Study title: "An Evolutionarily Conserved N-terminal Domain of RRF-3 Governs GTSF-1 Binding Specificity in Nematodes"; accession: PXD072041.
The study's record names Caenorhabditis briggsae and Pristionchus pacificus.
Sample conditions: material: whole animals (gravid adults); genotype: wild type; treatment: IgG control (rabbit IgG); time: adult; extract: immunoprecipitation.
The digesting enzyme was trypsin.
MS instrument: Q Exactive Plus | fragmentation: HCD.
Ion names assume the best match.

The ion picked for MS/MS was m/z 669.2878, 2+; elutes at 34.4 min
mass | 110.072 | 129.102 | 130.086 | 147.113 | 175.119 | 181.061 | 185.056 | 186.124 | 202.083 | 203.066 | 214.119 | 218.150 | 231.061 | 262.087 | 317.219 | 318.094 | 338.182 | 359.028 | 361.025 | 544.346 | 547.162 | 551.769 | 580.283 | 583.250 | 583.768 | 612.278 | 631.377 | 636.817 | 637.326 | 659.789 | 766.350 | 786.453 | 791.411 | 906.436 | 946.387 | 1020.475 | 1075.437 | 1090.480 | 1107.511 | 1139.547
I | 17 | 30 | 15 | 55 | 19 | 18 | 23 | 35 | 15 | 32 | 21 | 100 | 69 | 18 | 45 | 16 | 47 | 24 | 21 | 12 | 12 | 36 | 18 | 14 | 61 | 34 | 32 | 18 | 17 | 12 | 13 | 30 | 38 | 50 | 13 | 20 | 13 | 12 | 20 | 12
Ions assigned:
- 129.102: y1-H2O+
- 130.086: y1-NH3+
- 147.113: y1+
- 202.083: int(SN)
- 203.066: a2+
- 218.150: y2+
- 231.061: b2+
- 317.219: y3+
- 318.094: b3+
- 544.346: y5+
- 547.162: b5+
- 631.377: y6+
- 791.411: y7+
- 906.436: y8+
- 1020.475: y9+
- 1090.480: y10-NH3+
- 1107.511: y10+
Top hit: DDSNDC[+57.0215]SNLVAK
Estimated probability: 0.99
Not ruled out: n/a
Modifications: carbamidomethylation on C6; Formula: C51H84N16O24S; Mass error: +3.4 ppm; Intensity explained: 52%; From protein: Carboxypeptidase (WBGene00090070, A0A2A6BFV7); Location: 818-829; Protein's organism: Pristionchus pacificus; Neutral mass: 1336.561 Da; Residues the ladder does not order: N8-L9